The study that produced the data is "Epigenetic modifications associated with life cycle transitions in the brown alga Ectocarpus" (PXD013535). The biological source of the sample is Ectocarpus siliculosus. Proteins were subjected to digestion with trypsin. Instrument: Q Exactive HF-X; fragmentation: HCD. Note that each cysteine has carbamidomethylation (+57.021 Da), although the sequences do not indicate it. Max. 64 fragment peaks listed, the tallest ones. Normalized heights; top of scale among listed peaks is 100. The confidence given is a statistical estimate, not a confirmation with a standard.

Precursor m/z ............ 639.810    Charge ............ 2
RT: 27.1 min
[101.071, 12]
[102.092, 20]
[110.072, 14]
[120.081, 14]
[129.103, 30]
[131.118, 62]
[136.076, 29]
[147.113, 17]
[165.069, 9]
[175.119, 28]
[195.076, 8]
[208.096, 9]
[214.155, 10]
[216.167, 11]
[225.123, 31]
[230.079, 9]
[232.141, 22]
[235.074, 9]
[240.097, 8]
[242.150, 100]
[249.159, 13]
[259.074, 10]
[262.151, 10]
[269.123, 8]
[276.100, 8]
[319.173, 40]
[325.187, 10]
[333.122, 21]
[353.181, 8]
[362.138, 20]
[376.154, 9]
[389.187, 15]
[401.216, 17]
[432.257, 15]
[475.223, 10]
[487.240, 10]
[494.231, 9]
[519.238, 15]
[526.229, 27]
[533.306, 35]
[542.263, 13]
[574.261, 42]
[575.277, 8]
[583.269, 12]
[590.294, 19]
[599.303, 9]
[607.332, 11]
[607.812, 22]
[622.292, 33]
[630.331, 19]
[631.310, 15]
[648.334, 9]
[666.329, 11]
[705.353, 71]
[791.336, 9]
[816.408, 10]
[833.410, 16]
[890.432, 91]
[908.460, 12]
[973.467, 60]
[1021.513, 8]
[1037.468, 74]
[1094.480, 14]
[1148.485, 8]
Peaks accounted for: 175.119 [y1 +R]; 232.141 [y2 +G]; 319.173 [y3 +S]; 432.257 [y4 +L]; 533.306 [y5 +T]; 648.334 [y6 +D]; 705.353 [y7 +G]; 353.181 [y7++]; 833.410 [y8 +Q]; 890.432 [y9 +G]; 1037.468 [y10 +M[Oxidation]]; 519.238 [y10++]; 583.269 [y11++ +Q]; 242.150 [b2 +LQ]; 389.187 [b3 +M[Oxidation]]; 574.261 [b5 +GQ]; 631.310 [y6-NH3]; 973.467 [y10-CH4SO]; 487.240 [y10-CH4SO++]; 225.123 [b2-NH3]; 325.187 [b3-CH4SO]; 214.155 [a2]; 607.812 [precursor-CH4SO++]; 276.100 [int(QM[Oxidation])]; 333.122 [int(QM[Oxidation]G)]; 101.071 [immonium Q]
Proposed peptides:
  LQM[Oxidation]GQGDTLSGR (near certain)
Modified residues: oxidation on M3; Formula: C50H87N17O20S; Matched intensity: 58%; Bonds covered: 11 of 11; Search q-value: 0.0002; Protein: NADH:ubiquinone oxidoreductase complex I (Esi_0013_0187, D8LEE1); Position in protein: 488-499; Organism: Ectocarpus siliculosus; Observed mass: 1277.605 Da; Stretches of unproven order: none